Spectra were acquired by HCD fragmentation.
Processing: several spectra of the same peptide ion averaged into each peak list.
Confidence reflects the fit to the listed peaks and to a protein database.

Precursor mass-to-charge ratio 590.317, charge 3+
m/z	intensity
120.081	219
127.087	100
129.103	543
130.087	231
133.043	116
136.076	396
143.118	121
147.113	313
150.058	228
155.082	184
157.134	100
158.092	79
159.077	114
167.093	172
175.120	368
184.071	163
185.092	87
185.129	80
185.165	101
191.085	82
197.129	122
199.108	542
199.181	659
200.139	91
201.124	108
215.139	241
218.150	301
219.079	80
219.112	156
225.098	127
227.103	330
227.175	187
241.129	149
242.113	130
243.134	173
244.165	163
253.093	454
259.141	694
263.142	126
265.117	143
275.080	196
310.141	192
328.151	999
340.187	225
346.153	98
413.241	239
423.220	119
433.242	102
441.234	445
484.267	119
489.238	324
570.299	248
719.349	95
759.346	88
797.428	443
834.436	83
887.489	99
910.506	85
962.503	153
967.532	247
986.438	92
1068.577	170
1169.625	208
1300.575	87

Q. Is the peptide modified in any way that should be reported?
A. Yes, record carbamidomethylation on C4.

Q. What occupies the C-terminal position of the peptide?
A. It is lysine (K).

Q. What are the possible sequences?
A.
#1 LLGC[Carbamidomethyl]GVTTGIGAVHNTAK - 0.99

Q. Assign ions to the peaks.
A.
- 129.10: y1-18
- 130.09: y1-17
- 133.04: C(cam) immonium
- 147.11: y1
- 199.18: a2
- 200.14: y2-18
- 201.12: y2-17
- 218.15: y2
- 227.18: b2
- 275.08: internal-GC[Carbamidomethyl]G
- 433.24: y4
- 484.27: y10^2
- 570.30: y5
- 797.43: y8
- 910.51: y9
- 967.53: y10
- 1068.58: y11
- 1169.63: y12

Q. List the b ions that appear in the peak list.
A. b2.